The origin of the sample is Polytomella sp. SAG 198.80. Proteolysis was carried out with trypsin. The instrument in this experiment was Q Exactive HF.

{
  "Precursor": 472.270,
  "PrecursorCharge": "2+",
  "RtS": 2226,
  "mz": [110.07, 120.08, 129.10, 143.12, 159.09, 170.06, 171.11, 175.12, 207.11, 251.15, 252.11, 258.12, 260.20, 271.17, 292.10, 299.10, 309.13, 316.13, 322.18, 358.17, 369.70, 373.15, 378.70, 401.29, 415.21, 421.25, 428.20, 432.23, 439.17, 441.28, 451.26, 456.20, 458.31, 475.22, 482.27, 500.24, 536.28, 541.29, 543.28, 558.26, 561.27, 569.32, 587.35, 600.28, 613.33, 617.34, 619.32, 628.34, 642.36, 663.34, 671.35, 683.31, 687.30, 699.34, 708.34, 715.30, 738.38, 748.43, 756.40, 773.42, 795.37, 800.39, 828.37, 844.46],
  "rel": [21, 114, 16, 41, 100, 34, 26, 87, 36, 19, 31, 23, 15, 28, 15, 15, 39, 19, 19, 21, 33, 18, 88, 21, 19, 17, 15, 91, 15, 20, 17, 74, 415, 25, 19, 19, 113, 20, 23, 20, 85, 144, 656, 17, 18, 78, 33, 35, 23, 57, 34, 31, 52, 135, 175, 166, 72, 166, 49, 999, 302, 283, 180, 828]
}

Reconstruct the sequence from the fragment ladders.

The precursor is at m/z 472.270, its charge is 2+, and its neutral mass is 942.525 Da.

We read the y series from the C-terminus, starting from water plus a proton (19.018):
y1 175.12: +156.10 = R
y3 401.29: +226.17 = maybe L/I + L/I
y4 458.31: +57.02 = G
y5 587.35: +129.04 = E
y6 773.42: +186.07 = W
y7 844.46: +71.04 = A
Delta mass, final y ion to intact peptide (MH+): 99.07 = V

These singly charged ions give only part of the sequence: VAWEG[226.17 Da]R.

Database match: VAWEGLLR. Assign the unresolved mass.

226.17: LL, 226.168 by calculation
Its calculated mass is 942.529 Da, and the precursor gives 942.525.

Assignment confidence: 99%
Peak labels: [(175.12, "y1"), (401.29, "y3"), (458.31, "y4"), (587.35, "y5"), (773.42, "y6"), (844.46, "y7"), (171.11, "b2"), (271.17, "y2-NH3"), (441.28, "y4-NH3"), (756.40, "y6-NH3"), (378.70, "y6-NH3^2"), (143.12, "a2"), (258.12, "int. AW"), (316.13, "int. WE"), (373.15, "int. WEG"), (159.09, "Imm-W")]